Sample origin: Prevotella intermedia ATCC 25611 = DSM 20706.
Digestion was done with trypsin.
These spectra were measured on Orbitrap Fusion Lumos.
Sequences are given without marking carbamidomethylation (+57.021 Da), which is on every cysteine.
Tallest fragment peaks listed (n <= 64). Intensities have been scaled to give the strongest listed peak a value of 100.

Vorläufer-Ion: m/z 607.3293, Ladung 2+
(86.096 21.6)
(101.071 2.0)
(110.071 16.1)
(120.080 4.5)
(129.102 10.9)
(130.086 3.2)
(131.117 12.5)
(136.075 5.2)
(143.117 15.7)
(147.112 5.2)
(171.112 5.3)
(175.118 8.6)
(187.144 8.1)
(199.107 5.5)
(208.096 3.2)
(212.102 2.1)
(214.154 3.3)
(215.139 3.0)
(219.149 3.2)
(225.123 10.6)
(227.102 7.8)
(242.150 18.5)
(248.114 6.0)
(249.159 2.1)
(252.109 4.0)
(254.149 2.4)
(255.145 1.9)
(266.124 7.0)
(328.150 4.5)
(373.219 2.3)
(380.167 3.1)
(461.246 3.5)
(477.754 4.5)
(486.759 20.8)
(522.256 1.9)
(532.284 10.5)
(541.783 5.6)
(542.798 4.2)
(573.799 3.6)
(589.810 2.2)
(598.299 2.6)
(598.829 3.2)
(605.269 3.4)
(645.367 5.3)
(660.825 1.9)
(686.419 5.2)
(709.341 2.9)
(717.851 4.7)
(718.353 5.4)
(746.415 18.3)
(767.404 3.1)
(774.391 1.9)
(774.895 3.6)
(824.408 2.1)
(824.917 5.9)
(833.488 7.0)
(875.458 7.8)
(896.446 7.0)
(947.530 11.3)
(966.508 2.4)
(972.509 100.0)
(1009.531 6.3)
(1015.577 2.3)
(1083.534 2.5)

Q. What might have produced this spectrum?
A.
  IQPETLAQASR (confident, 99%)

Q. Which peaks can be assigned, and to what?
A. 972.509: y(9), 86.096: imm L/I, 486.759: y(9)++, 242.150: b(2), 746.415: y(7), 225.123: b(2)-NH3, 532.284: y(5), 175.118: y(1), 187.144: internal TL-CO, 227.102: internal PE, 875.458: y(8), 541.783: y(10)-H2O++, 199.107: internal PE-CO, 645.367: y(6), 328.150: internal PET, 477.754: y(9)-H2O++, 461.246: y(4), 214.154: a(2), 215.139: internal TL, 1083.534: y(10)-NH3, 101.071: imm Q

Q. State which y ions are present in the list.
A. y1, y4, y5, y6, y7, y8 and y9.

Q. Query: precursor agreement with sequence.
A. With a calculated m/z of 607.3304, the error comes to -1.8 ppm.

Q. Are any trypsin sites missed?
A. There are none.

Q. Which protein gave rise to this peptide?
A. tRNA uridine 5-carboxymethylaminomethyl modification enzyme MnmG (mnmG, A0AAD1BII5), residues 597 to 607.